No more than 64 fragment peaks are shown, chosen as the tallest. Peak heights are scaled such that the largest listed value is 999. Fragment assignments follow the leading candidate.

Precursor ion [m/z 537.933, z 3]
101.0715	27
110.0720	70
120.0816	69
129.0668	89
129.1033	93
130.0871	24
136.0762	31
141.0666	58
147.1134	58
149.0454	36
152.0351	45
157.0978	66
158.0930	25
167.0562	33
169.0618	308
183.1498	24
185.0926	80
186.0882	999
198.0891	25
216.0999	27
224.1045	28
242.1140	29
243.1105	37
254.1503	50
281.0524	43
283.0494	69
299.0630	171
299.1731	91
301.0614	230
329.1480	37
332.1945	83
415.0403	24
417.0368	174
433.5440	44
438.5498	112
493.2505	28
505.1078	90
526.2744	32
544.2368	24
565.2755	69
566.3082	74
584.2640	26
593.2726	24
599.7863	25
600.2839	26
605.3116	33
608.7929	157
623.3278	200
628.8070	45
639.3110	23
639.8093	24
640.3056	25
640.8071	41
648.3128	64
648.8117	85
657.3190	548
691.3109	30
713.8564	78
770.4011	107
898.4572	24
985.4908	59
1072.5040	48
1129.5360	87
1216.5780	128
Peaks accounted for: 101.0715 imm(Q), 110.0720 imm(H), 120.0816 imm(F), 129.1033 y1-H2O, 130.0871 y1-NH3, 147.1134 y1, 157.0978 int(PS-CO), 158.0930 a2, 169.0618 b2-NH3, 185.0926 int(PS), 186.0882 b2, 198.0891 int(SQ-H2O), 216.0999 int(SQ), 224.1045 int(PSG-H2O), 242.1140 int(PSG), 299.1731 b3, 329.1480 int(PSGS), 332.1945 y3, 438.5498 y12+++, 493.2505 y8++, 526.2744 y4, 544.2368 int(PSGSSQ), 565.2755 y10++, 599.7863 y11-H2O++, 600.2839 y11-NH3++, 608.7929 y11++, 623.3278 y5, 640.8071 b12++, 648.3128 y12-H2O++, 648.8117 y12-NH3++, 657.3190 y12++, 713.8564 y13++, 770.4011 y6, 898.4572 y7, 985.4908 y8, 1129.5360 y10, 1216.5780 y11
Best match: GQLPSGSSQFPH[Carbamidomethyl]GQK - leaning, 75%; alternatively something unlisted - doubtful, 25%

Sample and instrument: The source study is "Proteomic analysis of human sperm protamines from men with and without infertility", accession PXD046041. The origin of the sample is Homo sapiens. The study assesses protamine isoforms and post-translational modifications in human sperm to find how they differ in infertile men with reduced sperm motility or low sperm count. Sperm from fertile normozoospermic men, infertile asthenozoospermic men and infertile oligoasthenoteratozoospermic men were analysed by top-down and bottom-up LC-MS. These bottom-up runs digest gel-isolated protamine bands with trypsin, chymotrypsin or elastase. Cleavage enzyme: trypsin. These spectra were measured on Orbitrap Fusion Lumos.